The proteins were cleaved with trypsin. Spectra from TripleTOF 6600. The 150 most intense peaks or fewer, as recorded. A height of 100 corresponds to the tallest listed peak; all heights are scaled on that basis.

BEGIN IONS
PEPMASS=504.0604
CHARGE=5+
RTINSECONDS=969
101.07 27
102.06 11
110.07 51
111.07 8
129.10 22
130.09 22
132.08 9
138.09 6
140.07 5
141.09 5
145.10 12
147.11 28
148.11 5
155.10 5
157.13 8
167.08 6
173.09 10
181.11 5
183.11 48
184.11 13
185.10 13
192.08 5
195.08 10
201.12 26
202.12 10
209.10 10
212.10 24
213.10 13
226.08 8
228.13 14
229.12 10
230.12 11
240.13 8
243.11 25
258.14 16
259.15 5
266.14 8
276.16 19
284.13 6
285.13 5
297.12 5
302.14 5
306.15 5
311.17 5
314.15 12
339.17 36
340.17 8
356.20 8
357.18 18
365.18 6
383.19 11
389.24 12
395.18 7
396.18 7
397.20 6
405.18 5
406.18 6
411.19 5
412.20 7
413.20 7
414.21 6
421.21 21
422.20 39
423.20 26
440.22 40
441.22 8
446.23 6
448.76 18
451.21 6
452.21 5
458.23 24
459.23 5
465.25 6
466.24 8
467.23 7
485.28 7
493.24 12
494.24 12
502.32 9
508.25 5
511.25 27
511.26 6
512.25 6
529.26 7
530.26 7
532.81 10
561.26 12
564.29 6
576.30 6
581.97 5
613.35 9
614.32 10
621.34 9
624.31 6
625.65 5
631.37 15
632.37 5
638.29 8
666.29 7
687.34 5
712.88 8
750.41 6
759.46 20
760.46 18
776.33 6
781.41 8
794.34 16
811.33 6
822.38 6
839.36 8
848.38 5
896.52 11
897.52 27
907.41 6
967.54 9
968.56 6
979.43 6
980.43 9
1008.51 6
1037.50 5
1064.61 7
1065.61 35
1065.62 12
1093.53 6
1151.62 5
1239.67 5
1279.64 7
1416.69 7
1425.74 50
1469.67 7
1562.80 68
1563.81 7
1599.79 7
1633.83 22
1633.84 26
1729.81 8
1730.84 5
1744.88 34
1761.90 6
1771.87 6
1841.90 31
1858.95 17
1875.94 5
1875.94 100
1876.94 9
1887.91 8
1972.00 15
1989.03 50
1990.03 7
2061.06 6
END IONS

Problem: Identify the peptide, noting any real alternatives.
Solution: EVQTALNQAHGESSPAHKELLEK (prob. 99%)

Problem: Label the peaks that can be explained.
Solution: 101.07 -> imm Q, 110.07 -> imm H, 111.07 -> imm H isotope, 129.10 -> y(1)-H2O+, 130.09 -> y(1)-NH3+, 147.11 -> y(1)+, 148.11 -> y(1)+ isotope, 201.12 -> a(2)+, 258.14 -> y(2)-H2O+, 259.15 -> y(2)-H2O+ isotope, 276.16 -> y(2)+, 314.15 -> internal NQA, 339.17 -> b(3)-H2O+, 340.17 -> b(3)-H2O+ isotope, 357.18 -> b(3)+, 389.24 -> y(3)+, 440.22 -> b(4)-H2O+, 441.22 -> b(4)-H2O+ isotope, 448.76 -> y(7)++, 451.21 -> internal NQAH, 458.23 -> b(4)+, 459.23 -> b(4)+ isotope, 466.24 -> internal AHKE, 502.32 -> y(4)+, 511.25 -> b(5)-H2O+, 512.25 -> b(5)-H2O+ isotope, 529.26 -> b(5)+, 532.81 -> y(9)++, 613.35 -> y(5)-H2O+, 625.65 -> y(17)+++, 631.37 -> y(5)+, 632.37 -> y(5)+ isotope, 712.88 -> y(13)++, 759.46 -> y(6)+, 760.46 -> y(6)+ isotope, 781.41 -> y(14)++, 896.52 -> y(7)+, 1064.61 -> y(9)+

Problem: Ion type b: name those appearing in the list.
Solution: b3, b4 and b5.

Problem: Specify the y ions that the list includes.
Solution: y1, y2, y3, y4, y5, y6, y7, y9, y13, y14 and y17.

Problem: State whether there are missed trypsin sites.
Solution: It contains 1, located after K18.

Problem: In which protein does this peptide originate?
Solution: Pesticidal crystal protein Cry6Aa (cry6Aa, Q45757), residues 206 to 228; the same sequence is also encoded elsewhere (other genes: 1).